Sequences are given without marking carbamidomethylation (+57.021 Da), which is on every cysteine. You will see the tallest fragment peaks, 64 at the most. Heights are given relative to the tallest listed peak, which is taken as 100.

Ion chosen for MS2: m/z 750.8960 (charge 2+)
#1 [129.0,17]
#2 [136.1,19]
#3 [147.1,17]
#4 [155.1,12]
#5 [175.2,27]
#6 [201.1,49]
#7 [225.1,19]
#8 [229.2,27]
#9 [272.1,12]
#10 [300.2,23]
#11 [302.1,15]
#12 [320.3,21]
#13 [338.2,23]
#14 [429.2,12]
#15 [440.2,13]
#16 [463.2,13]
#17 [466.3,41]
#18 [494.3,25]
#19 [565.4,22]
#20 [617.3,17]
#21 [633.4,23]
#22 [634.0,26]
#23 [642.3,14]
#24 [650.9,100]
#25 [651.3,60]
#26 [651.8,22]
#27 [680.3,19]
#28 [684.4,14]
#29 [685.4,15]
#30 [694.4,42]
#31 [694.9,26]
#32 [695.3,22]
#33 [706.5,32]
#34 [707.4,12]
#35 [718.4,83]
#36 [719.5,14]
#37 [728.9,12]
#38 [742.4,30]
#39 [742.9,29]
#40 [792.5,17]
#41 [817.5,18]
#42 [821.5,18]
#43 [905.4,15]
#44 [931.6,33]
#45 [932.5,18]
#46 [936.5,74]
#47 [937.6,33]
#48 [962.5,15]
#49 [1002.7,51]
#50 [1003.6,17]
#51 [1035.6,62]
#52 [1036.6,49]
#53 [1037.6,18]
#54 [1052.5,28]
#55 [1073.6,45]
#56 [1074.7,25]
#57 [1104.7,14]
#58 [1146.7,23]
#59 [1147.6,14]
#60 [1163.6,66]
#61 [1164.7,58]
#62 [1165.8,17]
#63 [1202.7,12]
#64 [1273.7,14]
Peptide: ISHQVDDVLGYVR
Confidence: high, 99%
Alternatives: n/a
Precursor error: +2.8 ppm; Backbone bonds with an ion: 9 of 12; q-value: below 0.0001; From protein: Histidine kinase (Nmar_0189, A9A1W4); Residues: 433-445; Observed mass: 1499.777 Da
Peak identities:
y1	175.2
y4	494.3
y6	706.5
y7	821.5
y8	936.5
y9	1035.6
y10	1163.6
y11++	650.9
y12++	694.4
b2	201.1
b3	338.2
b4	466.3
b5	565.4
b6	680.3
y10-NH3	1146.7
b3-H2O	320.3
Y immonium	136.1
y6 13C	707.4
y8 13C	937.6
y9 13C	1036.6
y10-NH3 13C	1147.6
y10 13C	1164.7

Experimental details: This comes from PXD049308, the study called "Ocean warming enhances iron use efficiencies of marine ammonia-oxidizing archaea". Taxon: Nitrosopumilus maritimus SCM1. Experimental condition: strain: SCM1; material: whole cells; medium: trace metal clean medium with 1 mM ammonia. Protease used: trypsin. Note that the instrument was Orbitrap Fusion. Fragment tolerance: 0.5 m/z.